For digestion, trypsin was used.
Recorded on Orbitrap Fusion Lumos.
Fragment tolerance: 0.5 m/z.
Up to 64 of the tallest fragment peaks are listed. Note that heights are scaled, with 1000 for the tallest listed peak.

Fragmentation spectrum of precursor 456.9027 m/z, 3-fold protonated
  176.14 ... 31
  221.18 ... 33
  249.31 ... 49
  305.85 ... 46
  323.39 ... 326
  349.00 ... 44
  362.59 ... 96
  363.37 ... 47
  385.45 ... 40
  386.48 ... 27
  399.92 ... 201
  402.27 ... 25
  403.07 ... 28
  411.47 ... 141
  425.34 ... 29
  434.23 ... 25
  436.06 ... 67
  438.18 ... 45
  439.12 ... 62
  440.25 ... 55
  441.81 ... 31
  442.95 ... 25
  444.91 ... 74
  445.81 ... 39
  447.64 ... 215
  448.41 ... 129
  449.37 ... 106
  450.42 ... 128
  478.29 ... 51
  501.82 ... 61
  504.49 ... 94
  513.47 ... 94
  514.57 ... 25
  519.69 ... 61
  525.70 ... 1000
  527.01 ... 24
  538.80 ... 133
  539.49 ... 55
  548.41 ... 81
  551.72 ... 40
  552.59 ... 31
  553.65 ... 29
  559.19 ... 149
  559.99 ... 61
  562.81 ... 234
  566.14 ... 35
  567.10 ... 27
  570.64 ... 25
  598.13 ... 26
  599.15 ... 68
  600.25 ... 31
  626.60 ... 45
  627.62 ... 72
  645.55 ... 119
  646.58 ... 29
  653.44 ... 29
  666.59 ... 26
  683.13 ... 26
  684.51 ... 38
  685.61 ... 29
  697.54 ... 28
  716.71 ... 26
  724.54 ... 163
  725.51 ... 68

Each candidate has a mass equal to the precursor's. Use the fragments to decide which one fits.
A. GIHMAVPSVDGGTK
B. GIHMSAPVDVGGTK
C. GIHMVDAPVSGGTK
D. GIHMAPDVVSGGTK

Choice C (GIHMVDAPVSGGTK). Tally of matched b and y ions: 4 for A, 5 for B, 12 for C and 7 for D.

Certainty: almost certain, 99%
Ions assigned:
323.39,y7(2+)
362.59,b7(2+) or y4
411.47,b8(2+)
504.49,b10(2+)
548.41,y6
645.55,y7
646.58,y7 isotope
653.44,b6
724.54,b7
725.51,b7 isotope